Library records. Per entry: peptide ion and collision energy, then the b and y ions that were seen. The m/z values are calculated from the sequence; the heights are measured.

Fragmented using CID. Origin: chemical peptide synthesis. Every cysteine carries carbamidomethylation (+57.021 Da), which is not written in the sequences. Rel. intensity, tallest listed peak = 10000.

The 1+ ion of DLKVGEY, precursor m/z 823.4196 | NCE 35
311.124 : 200 [y2], 357.213 : 1400 [b3], 368.145 : 100 [y3], 456.282 : 7700 [b4], 467.214 : 700 [y4], 513.303 : 1600 [b5]
595.309 : 4500 [y5], 642.346 : 10000 [b6], 708.393 : 7500 [y6]

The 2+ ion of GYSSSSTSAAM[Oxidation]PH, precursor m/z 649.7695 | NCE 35
221.092 : 300 [b2], 253.130 : 6401 [y2], 308.124 : 1600 [b3], 365.663 : 100 [y7^2], 395.156 : 700 [b4], 400.165 : 8198 [y3]
409.179 : 200 [y8^2], 452.695 : 1801 [y9^2], 471.202 : 9502 [y4], 482.188 : 2600 [b5], 496.211 : 400 [y10^2], 539.727 : 5000 [y11^2]
542.239 : 4800 [y5], 569.220 : 3999 [b6], 621.259 : 1200 [y12^2], 629.271 : 7202 [y6], 670.268 : 1300 [b7], 730.319 : 6299 [y7]
757.300 : 1300 [b8], 817.351 : 10000 [y8], 828.337 : 4099 [b9], 899.374 : 4900 [b10], 904.383 : 3701 [y9], 991.415 : 1400 [y10]
1046.410 : 8398 [b11], 1078.447 : 1400 [y11], 1143.462 : 1600 [b12]

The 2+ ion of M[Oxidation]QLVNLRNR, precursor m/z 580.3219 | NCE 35
175.119 : 2142 [y1], 276.101 : 3572 [b2], 289.162 : 2142 [y2], 336.699 : 714 [y5^2], 386.233 : 1428 [y6^2], 389.185 : 3572 [b3]
436.245 : 714 [b7^2], 442.775 : 2142 [y7^2], 445.263 : 714 [y3], 488.254 : 2142 [b4], 493.266 : 714 [b8^2], 506.804 : 10000 [y8^2]
558.347 : 9287 [y4], 672.390 : 2142 [y5], 771.458 : 1428 [y6], 871.482 : 1428 [b7], 884.542 : 714 [y7], 985.525 : 2142 [b8]
1012.601 : 1428 [y8]

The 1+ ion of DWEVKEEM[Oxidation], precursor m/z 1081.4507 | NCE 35
302.114 : 200 [b2], 431.156 : 3201 [b3], 530.225 : 3101 [b4], 552.233 : 3601 [y4], 651.302 : 3301 [y5], 658.320 : 600 [b5]
780.344 : 1200 [y6], 787.362 : 6499 [b6], 916.405 : 10000 [b7], 966.424 : 6499 [y7]

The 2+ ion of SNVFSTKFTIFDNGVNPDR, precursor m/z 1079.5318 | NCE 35
387.199 : 714 [y3], 501.242 : 1071 [y4], 573.781 : 357 [y10^2], 600.310 : 357 [y5], 636.299 : 714 [b6], 657.331 : 1071 [y6]
751.370 : 714 [b13^2], 761.886 : 1428 [y13^2], 764.394 : 1071 [b7], 771.374 : 10000 [y7], 779.880 : 714 [b14^2], 812.410 : 714 [y14^2]
829.415 : 714 [b15^2], 886.401 : 4285 [y8], 911.462 : 2856 [b8], 929.460 : 2856 [y16^2], 934.963 : 1071 [b17^2], 978.994 : 2856 [y17^2]
992.476 : 1071 [b18^2], 1012.510 : 2142 [b9], 1033.470 : 7144 [y9], 1036.016 : 3572 [y18^2], 1125.594 : 2142 [b10], 1146.554 : 2856 [y10]
1247.601 : 5356 [y11], 1272.662 : 1428 [b11], 1387.689 : 6069 [b12], 1394.670 : 10000 [y12], 1522.765 : 2856 [y13], 1623.812 : 1786 [y14]
1657.822 : 1428 [b15], 1710.845 : 1428 [y15], 1771.865 : 2500 [b16], 1857.913 : 357 [y16], 1983.945 : 2500 [b18]

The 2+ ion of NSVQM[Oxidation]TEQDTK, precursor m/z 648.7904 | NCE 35
202.082 : 500 [b2], 248.160 : 1500 [y2], 301.151 : 3101 [b3], 363.187 : 1801 [y3], 429.209 : 600 [b4], 491.246 : 2000 [y4]
498.719 : 2000 [y8^2], 548.253 : 4900 [y9^2], 576.245 : 1600 [b5], 591.769 : 1700 [y10^2], 620.289 : 1899 [y5], 677.292 : 400 [b6]
721.336 : 3899 [y6], 806.335 : 1100 [b7], 868.372 : 5801 [y7], 934.393 : 900 [b8], 996.430 : 10000 [y8], 1049.420 : 2300 [b9]
1095.499 : 2100 [y9], 1150.468 : 900 [b10]

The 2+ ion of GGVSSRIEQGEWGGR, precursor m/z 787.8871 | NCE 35
289.162 : 400 [y3], 301.151 : 400 [b4], 329.188 : 200 [b7^2], 388.183 : 200 [b5], 395.186 : 200 [y7^2], 457.738 : 200 [b9^2]
459.707 : 300 [y8^2], 475.241 : 7900 [y4], 486.249 : 200 [b10^2], 516.249 : 200 [y9^2], 544.284 : 2500 [b6], 550.770 : 100 [b11^2]
594.299 : 600 [y10^2], 604.284 : 600 [y5], 637.815 : 1100 [y11^2], 643.810 : 400 [b12^2], 657.368 : 1400 [b7], 661.305 : 2300 [y6]
672.321 : 1200 [b13^2], 681.331 : 600 [y12^2], 700.831 : 400 [b14^2], 730.866 : 1600 [y13^2], 759.376 : 1300 [y14^2], 789.364 : 300 [y7]
914.469 : 1801 [b9], 918.406 : 3401 [y8], 971.490 : 1100 [b10], 1031.490 : 4299 [y9], 1100.533 : 10000 [b11], 1187.592 : 100 [y10]
1286.612 : 1700 [b12], 1343.634 : 700 [b13], 1400.655 : 1400 [b14]

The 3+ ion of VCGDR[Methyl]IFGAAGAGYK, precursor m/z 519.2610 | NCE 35
260.106 : 1100 [b2], 358.181 : 400 [b6^2], 421.214 : 200 [y9^2], 432.155 : 1000 [b4], 438.235 : 200 [y4], 460.226 : 200 [b8^2]
495.256 : 1100 [y5], 531.263 : 100 [b10^2], 562.814 : 300 [y11^2], 566.293 : 600 [y6], 620.328 : 400 [y12^2], 637.330 : 200 [y7]
648.838 : 10000 [y13^2], 694.352 : 1500 [y8], 705.335 : 100 [b14^2], 715.356 : 300 [b6], 728.854 : 6099 [y14^2], 841.420 : 300 [y9]

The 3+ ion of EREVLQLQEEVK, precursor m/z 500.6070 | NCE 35
147.113 : 895 [y1], 246.181 : 1642 [y2], 257.635 : 1194 [b4^2], 286.151 : 448 [b2], 314.177 : 1791 [b5^2], 316.666 : 1045 [y5^2]
373.208 : 5225 [y6^2], 375.224 : 1045 [y3], 378.206 : 6416 [b6^2], 415.194 : 1791 [b3], 434.748 : 8955 [b7^2], 437.237 : 3879 [y7^2]
493.779 : 2537 [y8^2], 504.266 : 448 [y4], 514.262 : 2537 [b4], 543.314 : 746 [y9^2], 563.299 : 1194 [b9^2], 607.835 : 298 [y10^2]
627.346 : 5225 [b5], 632.325 : 8657 [y5], 677.354 : 6270 [b11^2], 685.886 : 597 [y11^2], 745.409 : 10000 [y6], 755.405 : 3879 [b6]
868.489 : 597 [b7], 873.468 : 1791 [y7]